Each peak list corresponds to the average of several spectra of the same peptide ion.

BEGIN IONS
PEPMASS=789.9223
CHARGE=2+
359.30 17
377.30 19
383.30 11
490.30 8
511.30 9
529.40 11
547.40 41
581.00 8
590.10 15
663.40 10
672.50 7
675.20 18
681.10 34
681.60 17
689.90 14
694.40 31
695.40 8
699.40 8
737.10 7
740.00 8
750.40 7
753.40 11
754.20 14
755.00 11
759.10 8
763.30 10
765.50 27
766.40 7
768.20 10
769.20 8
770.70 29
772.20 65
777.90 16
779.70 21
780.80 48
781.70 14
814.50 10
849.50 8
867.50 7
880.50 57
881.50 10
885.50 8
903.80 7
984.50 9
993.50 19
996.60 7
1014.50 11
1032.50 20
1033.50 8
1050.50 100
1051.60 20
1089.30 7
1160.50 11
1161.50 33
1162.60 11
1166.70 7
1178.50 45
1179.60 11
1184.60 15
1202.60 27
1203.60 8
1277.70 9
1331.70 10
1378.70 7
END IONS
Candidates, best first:
#1 VTTVQGLDAFGIETK	99%
Modified residues: none | Theoretical neutral mass: 1577.8301 Da | Species: Schizosaccharomyces pombe | Order taken from the database: V1-T2, T14-K15
Assigned peaks: {"y10": 1050.50, "y8": 880.50, "prec-H2O++": 780.80, "y11": 1178.50, "y5": 547.40, "y6": 694.40, "y7": 765.50, "b12": 1202.60, "y10 isotope": 1051.60, "b10": 1032.50, "y3": 377.30, "y9": 993.50, "b12-H2O": 1184.60, "y11++": 590.10, "y13++": 689.90, "b10-H2O": 1014.50, "b4-H2O or y7++": 383.30, "y11 isotope": 1179.60, "y11-H2O": 1160.50, "b5": 529.40, "y8 isotope": 881.50, "b13": 1331.70, "b8": 814.50, "b5-H2O": 511.30, "y12": 1277.70, "b9": 885.50, "b7": 699.40, "y11-H2O++": 581.00, "b12 isotope": 1203.60, "y6 isotope": 695.40, "y4": 490.30, "y7 isotope": 766.40, "b9-H2O": 867.50, "y13": 1378.70}

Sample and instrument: The sample analysed here came from Schizosaccharomyces pombe. Fragmentation used: CID. Fragment m/z values are accurate only to about 0.5.